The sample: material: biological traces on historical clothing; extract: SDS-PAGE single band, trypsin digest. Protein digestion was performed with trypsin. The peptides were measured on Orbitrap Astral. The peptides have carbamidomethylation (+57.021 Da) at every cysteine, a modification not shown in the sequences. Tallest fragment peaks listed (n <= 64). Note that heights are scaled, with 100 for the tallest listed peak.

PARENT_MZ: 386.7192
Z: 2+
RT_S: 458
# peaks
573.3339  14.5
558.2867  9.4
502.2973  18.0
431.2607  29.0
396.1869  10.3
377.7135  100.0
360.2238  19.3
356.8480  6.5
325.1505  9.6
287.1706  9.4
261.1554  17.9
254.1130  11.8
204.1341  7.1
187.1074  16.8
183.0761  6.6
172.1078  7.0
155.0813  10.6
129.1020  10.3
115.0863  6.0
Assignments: [(377.7135, "prec-H2O 2+"), (431.2607, "y5"), (360.2238, "y4"), (502.2973, "y6"), (261.1554, "y3"), (187.1074, "y2-NH3"), (573.3339, "y7"), (254.1130, "b3-NH3"), (396.1869, "b5-NH3"), (129.1020, "y1-H2O"), (325.1505, "b4-NH3"), (287.1706, "y7 2+"), (204.1341, "y2"), (172.1078, "a2"), (183.0761, "b2-NH3")]
Best candidate: QAAAAVGGK, 99%
PTMs: none; Share of listed intensity explained: 90%; Backbone bonds with an ion: 6 of 8; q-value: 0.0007; Measured neutral mass: 771.424 Da; Residues whose order the peaks leave open: Q1-A2, G8-K9